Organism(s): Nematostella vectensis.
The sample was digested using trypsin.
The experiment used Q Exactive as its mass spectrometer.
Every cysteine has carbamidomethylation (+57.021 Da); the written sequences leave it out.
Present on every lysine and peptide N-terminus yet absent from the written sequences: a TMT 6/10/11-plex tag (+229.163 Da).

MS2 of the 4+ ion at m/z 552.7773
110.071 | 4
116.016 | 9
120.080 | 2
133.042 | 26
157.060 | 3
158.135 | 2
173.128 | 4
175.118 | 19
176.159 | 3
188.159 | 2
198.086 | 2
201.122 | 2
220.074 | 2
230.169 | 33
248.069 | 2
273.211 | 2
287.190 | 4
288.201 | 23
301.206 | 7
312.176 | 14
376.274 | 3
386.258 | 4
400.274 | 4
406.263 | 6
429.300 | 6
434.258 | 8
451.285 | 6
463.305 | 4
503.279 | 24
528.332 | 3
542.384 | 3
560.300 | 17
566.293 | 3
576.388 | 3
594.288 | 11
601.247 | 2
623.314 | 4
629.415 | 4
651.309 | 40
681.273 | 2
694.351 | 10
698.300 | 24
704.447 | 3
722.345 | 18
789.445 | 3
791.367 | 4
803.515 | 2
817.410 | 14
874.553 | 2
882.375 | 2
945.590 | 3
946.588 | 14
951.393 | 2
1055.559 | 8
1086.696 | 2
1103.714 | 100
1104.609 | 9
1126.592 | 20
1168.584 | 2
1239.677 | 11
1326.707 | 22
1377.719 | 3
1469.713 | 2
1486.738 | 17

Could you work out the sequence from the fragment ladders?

A precursor at m/z 552.7773 with charge 4+ means a neutral mass of 2207.080 Da.

We read the y series from the C-terminus, starting from water plus a proton (19.018):
y1 175.118: +156.100 = R
y2 312.176: +137.058 = H
y4 601.247: +289.071 = a gap, perhaps C(+57.02) + E
y5 698.300: +97.053 = P
y6 1055.559: +357.259 = K(+229.16)
y7 1126.592: +71.033 = A
y8 1239.677: +113.085 = L/I
y9 1326.707: +87.030 = S
y10 1486.738: +160.031 = C(+57.02)
From: last y ion; to: whole peptide (MH+); difference: 721.35 = an unassigned stretch

b series from the N-terminal end, starting value H+ (1.007):
b1 287.190: +286.183 = G with the terminal +229.16
b2 434.258: +147.068 = F
b3 594.288: +160.030 = C(+57.02)
b4 651.309: +57.021 = G
b5 722.345: +71.036 = A
b6 882.375: +160.030 = C(+57.02)

Partial sequence: GFCGACSLAKP<289.071>HR. I and L are not distinguished.

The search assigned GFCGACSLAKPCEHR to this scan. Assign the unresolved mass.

The gap of 289.071 is C(+57.02)E, calculated 289.073.
The whole peptide comes to 2207.080 Da, against 2207.080 measured.

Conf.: 99%
Explained peaks: [(651.309, "b_4"), (230.169, "cleaved tag"), (133.042, "C(cam) immonium"), (698.300, "y_5"), (1326.707, "y_9"), (1126.592, "y_7"), (175.118, "y_1"), (722.345, "b_5"), (1486.738, "y_10"), (312.176, "y_2"), (594.288, "b_3"), (1239.677, "y_8"), (694.351, "a_5"), (1055.559, "y_6"), (434.258, "b_2"), (406.263, "a_2"), (287.190, "b_1"), (110.071, "H immonium"), (629.415, "int. SLAK"), (623.314, "a_4"), (566.293, "a_3"), (542.384, "int. LAK"), (1469.713, "y_10-NH3"), (601.247, "y_4"), (681.273, "y_5-NH3"), (120.080, "F immonium"), (882.375, "b_6"), (951.393, "b_7-H2O")]